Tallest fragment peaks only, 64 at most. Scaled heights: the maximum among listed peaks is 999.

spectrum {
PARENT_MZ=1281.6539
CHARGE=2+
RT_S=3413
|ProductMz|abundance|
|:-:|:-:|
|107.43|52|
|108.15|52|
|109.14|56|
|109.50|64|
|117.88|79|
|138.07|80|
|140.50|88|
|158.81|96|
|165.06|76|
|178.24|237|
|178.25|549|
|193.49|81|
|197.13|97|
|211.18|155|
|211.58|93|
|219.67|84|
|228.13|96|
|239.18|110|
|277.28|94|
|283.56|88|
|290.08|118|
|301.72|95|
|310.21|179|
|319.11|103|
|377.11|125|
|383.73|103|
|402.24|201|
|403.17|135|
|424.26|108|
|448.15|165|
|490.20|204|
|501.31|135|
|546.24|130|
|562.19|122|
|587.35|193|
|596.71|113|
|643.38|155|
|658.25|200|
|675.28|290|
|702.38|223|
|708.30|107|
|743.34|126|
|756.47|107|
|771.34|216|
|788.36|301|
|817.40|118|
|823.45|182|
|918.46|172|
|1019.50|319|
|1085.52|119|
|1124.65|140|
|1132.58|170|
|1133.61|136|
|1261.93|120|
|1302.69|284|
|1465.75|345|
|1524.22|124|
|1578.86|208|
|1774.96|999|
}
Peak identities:
mz,ion
587.35,y5
702.38,y6 +D
817.40,y7 +D
918.46,y8 +T
1019.50,y9 +T
1132.58,y10 +L
1302.69,y12 +GL
1465.75,y13 +Y
1774.96,y16 +PVI
228.13,b2 +LN
675.28,b6
788.36,b7 +I
658.25,b6-NH3
771.34,b7-NH3
197.13,internal PV
290.08,internal C[Carbamidomethyl]E
310.21,internal IPV
319.11,internal ASC[Carbamidomethyl]
377.11,internal SC[Carbamidomethyl]E
403.17,internal C[Carbamidomethyl]EI
448.15,internal ASC[Carbamidomethyl]E
490.20,internal SC[Carbamidomethyl]EI
643.38,internal PVIYGL
Likeliest peptide: LNASC[Carbamidomethyl]EIPVIYGLLTTDDLQQAK
Match probability: 0.99
Theoretical neutral mass: 2561.3047 Da
Error: -4.5 ppm
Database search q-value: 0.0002
Protein match: 6,7-dimethyl-8-ribityllumazine synthase (ribH, A0A0T7AQ11)
Residues: 112-134
Measured neutral mass: 2561.293 Da
Residues the ladder does not order: L1-N2, A3-E6, P8-I10, G12-L13, L19-K23

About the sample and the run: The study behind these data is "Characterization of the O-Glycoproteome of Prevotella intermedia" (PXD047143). The sample material stems from Prevotella intermedia ATCC 25611 = DSM 20706. Sample details: strain: ATCC 25611. Digestion of the proteins employed trypsin. Instrument: Orbitrap Fusion Lumos (fragmentation by HCD).